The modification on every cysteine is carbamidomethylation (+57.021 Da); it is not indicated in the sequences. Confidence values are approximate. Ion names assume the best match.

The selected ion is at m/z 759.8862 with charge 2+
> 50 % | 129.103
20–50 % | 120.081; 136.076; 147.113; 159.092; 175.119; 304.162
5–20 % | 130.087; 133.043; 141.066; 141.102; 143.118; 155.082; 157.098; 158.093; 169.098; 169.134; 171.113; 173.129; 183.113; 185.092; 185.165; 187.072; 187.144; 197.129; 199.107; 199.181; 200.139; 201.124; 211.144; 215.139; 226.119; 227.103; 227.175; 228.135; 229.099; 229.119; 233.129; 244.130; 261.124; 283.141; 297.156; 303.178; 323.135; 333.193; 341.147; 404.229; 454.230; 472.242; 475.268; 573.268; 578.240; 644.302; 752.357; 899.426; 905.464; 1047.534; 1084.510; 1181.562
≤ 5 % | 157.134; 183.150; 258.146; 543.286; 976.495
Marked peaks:
ion	m/z
y1 +K	147.113
y2 +W	333.193
y3 +A	404.229
y4 +A	475.268
y8	905.464
y9 +A	976.495
y10 +A	1047.534
b4	472.242
y1-H2O	129.103
y1-NH3	130.087
b3-H2O	341.147
b4-H2O	454.230
imm. W	159.092
Likeliest peptide: DN[+0.9840]KLAAGMELAAWK
Confidence: 90%
Runners-up: DKN[+0.9840]LAAGMELAAWK, 5%
Theoretical neutral mass: 1517.7548 Da
Precursor error: +2.0 ppm
Share of listed intensity explained: 34%
Cleavages seen: 7 of 13
Neutral mass: 1517.758 Da

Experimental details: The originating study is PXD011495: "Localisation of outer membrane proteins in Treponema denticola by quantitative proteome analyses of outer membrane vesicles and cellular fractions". The sample is from Treponema denticola ATCC 35405. Conditions of this sample: strain: ATCC 35405. The digestion used trypsin. Instrument: Q Exactive; fragmentation: HCD.